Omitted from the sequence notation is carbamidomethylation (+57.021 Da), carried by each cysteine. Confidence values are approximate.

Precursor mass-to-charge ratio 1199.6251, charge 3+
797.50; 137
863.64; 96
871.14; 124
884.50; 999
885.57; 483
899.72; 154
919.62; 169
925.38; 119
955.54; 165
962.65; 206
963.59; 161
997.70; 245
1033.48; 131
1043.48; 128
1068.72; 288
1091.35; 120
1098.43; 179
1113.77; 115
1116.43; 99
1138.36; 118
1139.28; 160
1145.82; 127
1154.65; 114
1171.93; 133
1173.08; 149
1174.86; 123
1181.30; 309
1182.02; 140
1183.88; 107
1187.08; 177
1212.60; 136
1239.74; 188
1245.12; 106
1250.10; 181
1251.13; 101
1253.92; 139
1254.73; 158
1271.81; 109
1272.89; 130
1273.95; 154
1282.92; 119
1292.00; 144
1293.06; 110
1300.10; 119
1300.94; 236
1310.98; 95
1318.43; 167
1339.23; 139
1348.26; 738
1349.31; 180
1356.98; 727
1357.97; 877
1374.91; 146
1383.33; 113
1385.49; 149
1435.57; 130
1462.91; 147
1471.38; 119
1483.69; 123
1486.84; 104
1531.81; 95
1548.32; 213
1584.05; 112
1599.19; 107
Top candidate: no confident match
Precursor neutral mass: 3595.853 Da

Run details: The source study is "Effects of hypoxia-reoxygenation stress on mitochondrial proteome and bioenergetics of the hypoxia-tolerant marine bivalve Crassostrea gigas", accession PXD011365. Sample organism: Magallana gigas. Recorded for this sample: material: gill mitochondria; extract: phosphoprotein-enriched mitochondrial proteins. Proteins were digested with trypsin. Fragment masses are of low resolution, good to about 0.5 m/z.